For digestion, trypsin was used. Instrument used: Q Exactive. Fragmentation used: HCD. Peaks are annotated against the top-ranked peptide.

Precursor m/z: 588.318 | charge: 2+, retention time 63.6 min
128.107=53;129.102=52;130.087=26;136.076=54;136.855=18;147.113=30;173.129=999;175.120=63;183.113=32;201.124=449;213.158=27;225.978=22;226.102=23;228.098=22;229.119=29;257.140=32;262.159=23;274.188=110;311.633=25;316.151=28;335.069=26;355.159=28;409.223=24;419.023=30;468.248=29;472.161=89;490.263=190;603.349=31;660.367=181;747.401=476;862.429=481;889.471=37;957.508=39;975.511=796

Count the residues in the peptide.
Residue count: 11.

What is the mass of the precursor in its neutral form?
Using (m/z − 1.00728) × 2, the mass is 1174.621 Da.

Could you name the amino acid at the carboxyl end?
Arginine, i.e. R.

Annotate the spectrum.
y1 +R 175.120
y2 +V 274.188
y4 +SE 490.263
y5 +I 603.349
y6 +G 660.367
y7 +S 747.401
y8 +D 862.429
y9 +L 975.511
b2 +TV 201.124
y9-H2O 957.508
b2-H2O 183.113
a2 173.129
internal VL 213.158
internal LD 229.119
internal LDS 316.151

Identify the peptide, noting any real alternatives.
#1 TVLDSGISEVR (99%)

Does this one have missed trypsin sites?
No.

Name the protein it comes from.
Alpha-crystallin A chain (CRYAA, P02489), residues 55 to 65.

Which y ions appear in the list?
y1, y2, y4, y5, y6, y7, y8 and y9.

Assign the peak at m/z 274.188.
The ion at m/z 274.188 is y2, corresponding to the last 2 residues (VR), charge 1+.